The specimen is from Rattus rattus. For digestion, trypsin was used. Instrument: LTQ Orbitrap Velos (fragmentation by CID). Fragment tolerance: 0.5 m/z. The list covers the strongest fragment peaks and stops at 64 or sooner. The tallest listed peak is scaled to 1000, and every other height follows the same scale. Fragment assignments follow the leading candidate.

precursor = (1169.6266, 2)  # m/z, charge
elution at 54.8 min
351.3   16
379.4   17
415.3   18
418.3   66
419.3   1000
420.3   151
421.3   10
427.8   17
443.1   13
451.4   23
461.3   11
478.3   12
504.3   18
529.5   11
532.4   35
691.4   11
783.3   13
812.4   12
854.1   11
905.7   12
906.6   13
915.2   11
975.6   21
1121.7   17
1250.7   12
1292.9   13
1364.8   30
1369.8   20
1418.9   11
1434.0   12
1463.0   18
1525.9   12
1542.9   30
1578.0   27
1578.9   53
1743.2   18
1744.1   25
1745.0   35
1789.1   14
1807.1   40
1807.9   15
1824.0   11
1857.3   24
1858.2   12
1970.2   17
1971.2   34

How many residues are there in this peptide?
14 residues in total.

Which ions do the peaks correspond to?
mz,ion
451.4,y(1)
1807.1,y(12)
419.3,b(1)
532.4,b(2)
905.7,b(5)
1121.7,b(7)
1578.0,b(11)
1578.9,y(10)-H2O
420.3,b(1) iso1

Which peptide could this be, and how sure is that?
(+304.21)-NLPIYSEEIVDM(+15.99)YK(+304.21)
How sure: confident

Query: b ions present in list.
b1, b2, b5, b7 and b11.

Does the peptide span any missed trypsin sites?
Zero missed sites.